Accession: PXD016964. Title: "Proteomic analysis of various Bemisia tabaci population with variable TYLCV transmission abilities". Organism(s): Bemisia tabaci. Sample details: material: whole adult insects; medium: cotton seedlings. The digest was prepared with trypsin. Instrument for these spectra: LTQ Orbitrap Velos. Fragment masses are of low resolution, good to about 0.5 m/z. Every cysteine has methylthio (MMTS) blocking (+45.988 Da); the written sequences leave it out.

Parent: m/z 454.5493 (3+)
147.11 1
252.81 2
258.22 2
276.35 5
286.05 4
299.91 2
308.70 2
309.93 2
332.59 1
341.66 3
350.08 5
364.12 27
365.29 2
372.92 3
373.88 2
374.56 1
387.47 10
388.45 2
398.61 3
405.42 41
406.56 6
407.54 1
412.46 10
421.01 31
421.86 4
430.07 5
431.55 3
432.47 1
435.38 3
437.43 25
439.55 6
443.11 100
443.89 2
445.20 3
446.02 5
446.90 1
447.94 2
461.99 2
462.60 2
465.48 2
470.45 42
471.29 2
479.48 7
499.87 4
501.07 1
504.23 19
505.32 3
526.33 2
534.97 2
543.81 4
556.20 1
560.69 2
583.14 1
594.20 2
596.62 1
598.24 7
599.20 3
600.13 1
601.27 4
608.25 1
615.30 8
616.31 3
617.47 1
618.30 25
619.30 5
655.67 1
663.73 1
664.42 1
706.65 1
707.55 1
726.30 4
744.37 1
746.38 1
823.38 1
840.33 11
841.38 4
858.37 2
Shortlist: {"ESHVYQNVEEK": 0.99}
Modified residues: none
Intensity explained: 46%
Protein's organism: Bemisia tabaci
Fragment ions: 470.45 b8-H2O++, 405.42 y3+, 421.01 b7-H2O++, 364.12 b6-H2O++ or b6-NH3++, 618.30 y5+, 504.23 y4+, 840.33 b7-H2O+, 479.48 b8++, 406.56 y3+ iso1, 619.30 y5+ iso1, 276.35 y2+, 841.38 b7-H2O+ iso1, 543.81 b9++, 372.92 b6++, 505.32 y4+ iso1, 308.70 b5++, 258.22 y2-H2O+